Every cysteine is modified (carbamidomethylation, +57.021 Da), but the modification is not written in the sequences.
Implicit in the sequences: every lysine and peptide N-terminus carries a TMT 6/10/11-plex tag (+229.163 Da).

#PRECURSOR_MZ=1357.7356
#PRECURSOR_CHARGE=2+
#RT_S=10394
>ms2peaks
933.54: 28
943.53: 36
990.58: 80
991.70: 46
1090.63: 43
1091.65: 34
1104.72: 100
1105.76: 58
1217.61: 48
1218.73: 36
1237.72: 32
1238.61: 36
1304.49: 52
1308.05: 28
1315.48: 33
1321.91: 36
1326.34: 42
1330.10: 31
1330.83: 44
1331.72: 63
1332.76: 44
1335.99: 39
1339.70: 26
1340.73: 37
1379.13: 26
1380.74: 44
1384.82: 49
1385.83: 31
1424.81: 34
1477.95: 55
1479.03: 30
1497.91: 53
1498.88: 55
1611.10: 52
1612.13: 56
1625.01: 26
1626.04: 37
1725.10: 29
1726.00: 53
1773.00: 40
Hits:
#1 AVANETGAFFFLINGPEIMSK - 0.90
Molecular formula: C120[13C]8H198N26[15N]2O34S | Calculated mass: 2713.4555 Da | Explained intensity: 54% | Protein: Transitional endoplasmic reticulum ATPase (VCP, P55072) | Protein's organism: Homo sapiens | Precursor neutral mass: 2713.457 Da
Annotation: y6 (933.54) | b8 (943.53) | y7 (990.58) | y7 M+1 (991.70) | b9 (1090.63) | b9 M+1 (1091.65) | y8 (1104.72) | y8 M+1 (1105.76) | b10 (1237.72) | y10 (1330.83) | b11 (1384.82) | b11 M+1 (1385.83) | y11 (1477.95) | y11 M+1 (1479.03) | b12 (1497.91) | b12 M+1 (1498.88) | b13 (1611.10) | b13 M+1 (1612.13) | y12 (1625.01) | b14 (1725.10)

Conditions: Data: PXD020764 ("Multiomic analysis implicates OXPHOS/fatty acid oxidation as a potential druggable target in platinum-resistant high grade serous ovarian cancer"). The sample was sourced from Homo sapiens. Peptides were generated by digestion with trypsin. For these measurements the instrument was Orbitrap Fusion and fragmentation was done by CID. Low-resolution MS/MS; allow 0.5 m/z on fragment masses.